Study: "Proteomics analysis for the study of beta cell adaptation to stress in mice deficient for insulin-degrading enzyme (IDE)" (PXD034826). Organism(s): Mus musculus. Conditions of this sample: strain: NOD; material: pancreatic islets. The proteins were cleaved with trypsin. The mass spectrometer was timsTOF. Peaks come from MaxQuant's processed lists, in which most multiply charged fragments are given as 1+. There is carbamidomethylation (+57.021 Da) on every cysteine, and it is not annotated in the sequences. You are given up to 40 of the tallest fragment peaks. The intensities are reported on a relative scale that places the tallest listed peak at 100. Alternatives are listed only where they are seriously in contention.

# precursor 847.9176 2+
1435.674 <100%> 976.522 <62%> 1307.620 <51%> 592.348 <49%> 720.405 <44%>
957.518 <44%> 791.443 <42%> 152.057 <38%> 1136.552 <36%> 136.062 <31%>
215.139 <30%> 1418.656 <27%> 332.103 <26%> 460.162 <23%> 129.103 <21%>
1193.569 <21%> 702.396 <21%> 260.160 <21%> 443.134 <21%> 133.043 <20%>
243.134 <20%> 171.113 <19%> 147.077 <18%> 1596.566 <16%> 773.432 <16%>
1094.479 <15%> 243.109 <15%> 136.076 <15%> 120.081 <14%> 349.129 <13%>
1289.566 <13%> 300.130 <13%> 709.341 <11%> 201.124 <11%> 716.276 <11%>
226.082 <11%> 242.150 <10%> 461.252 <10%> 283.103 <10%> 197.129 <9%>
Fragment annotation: 147.08 y2 +GA | 260.16 y3 +I | 243.13 b2 +EI | 592.35 b5 +VHI | 720.41 b6 +Q | 791.44 b7 +A | 976.52 b9 +GQ | 1136.55 b10 +C | 1193.57 b11 +G | 1307.62 b12 +N | 1435.67 b13 +Q | 242.15 y3-H2O | 461.25 b4-H2O | 702.40 b6-H2O | 773.43 b7-H2O | 1418.66 b13-NH3 | 709.34 b13-H2O++ | 215.14 a2 | 171.11 int IG | 243.11 int NQ | 300.13 int GNQ | 332.10 int CGN | 460.16 int QCGN | 133.04 immonium C(cam)
Putative IDs:
  EIVHIQAGQCGNQIGA [toss-up, 50%]
  EIVHLQAGQCGNQIGA [toss-up, 50%]
Observed mass: 1693.821 Da